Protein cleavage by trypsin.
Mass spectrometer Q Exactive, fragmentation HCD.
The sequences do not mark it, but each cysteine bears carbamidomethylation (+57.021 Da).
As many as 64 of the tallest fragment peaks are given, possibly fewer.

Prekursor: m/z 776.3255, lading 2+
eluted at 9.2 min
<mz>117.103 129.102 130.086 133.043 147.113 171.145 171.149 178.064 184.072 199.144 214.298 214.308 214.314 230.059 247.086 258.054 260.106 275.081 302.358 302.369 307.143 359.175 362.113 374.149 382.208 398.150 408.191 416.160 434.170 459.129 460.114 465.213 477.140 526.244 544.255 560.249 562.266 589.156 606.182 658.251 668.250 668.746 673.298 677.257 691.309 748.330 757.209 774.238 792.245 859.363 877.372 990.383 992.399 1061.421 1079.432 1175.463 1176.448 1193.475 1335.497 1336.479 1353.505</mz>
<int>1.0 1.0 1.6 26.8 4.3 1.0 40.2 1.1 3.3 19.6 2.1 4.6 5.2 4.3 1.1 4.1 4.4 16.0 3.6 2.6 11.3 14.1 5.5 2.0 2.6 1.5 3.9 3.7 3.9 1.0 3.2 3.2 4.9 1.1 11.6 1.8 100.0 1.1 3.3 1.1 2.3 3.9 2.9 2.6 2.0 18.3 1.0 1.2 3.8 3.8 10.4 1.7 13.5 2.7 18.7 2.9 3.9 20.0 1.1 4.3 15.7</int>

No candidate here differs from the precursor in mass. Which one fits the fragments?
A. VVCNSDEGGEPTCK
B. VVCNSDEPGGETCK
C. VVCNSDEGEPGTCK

VVCNSDEGEPGTCK, candidate C.

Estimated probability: 0.99
Annotated peaks:
147.113  y1
307.143  y2
408.191  y3
465.213  y4
562.266  y5
691.309  y6
748.330  y7
877.372  y8
992.399  y9
1079.432  y10
1193.475  y11
1353.505  y12
677.257  y12^2+
199.144  b2
359.175  b3
560.249  b5
990.383  b9
129.102  y1-H2O
130.086  y1-NH3
544.255  y5-H2O
673.298  y6-H2O
859.363  y8-H2O
1061.421  y10-H2O
1175.463  y11-H2O
1176.448  y11-NH3
1335.497  y12-H2O
1336.479  y12-NH3
668.250  y12-H2O^2+
668.746  y12-NH3^2+
658.251  b6-NH3
171.149  a2
247.086  internal CN-CO
260.106  internal VC
275.081  internal CN
362.113  internal CNS
374.149  internal VCN
416.160  internal PGTC
477.140  internal CNSD
133.043  imm C(cam)